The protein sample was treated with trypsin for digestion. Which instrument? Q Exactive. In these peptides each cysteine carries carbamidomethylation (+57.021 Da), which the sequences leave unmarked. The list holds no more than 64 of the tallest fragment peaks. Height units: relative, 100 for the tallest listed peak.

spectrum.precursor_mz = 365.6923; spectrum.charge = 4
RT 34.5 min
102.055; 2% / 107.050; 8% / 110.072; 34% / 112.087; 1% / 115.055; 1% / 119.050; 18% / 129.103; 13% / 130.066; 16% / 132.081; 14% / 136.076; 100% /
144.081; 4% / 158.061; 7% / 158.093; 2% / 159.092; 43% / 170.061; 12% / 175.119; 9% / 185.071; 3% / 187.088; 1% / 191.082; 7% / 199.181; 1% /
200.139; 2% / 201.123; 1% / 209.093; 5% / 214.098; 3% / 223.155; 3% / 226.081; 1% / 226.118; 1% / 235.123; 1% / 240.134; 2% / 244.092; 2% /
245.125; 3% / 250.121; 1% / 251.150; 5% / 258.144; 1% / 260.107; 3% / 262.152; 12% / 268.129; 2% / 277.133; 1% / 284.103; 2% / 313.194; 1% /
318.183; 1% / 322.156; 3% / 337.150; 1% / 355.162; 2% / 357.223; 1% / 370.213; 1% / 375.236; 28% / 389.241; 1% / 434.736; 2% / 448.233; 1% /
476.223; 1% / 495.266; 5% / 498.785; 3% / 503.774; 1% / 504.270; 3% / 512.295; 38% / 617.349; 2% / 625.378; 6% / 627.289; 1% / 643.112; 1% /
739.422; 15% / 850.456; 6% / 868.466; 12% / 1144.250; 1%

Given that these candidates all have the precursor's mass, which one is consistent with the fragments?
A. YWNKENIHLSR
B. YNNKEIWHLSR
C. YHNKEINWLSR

Option A. The counts of b and y ions that match are 11 for A, 4 for B and 3 for C.

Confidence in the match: confident
Peak assignments: [(136.076, "Y immonium"), (159.092, "W immonium"), (512.295, "y4"), (110.072, "H immonium"), (375.236, "y3"), (739.422, "y6"), (262.152, "y2"), (868.466, "y7"), (175.119, "y1"), (850.456, "y7-H2O"), (625.378, "y5"), (251.150, "int. IH"), (495.266, "y4-NH3"), (223.155, "int. IH-CO"), (322.156, "a2"), (245.125, "y2-NH3"), (498.785, "y8(2+)"), (240.134, "int. KE-H2O"), (158.093, "y1-NH3"), (102.055, "E immonium"), (434.736, "y7(2+)"), (244.092, "int. EN"), (258.144, "int. KE"), (226.081, "int. EN-H2O"), (201.123, "int. LS"), (313.194, "y5(2+)"), (357.223, "y3-H2O"), (370.213, "y6(2+)"), (112.087, "R-NH3 immonium")]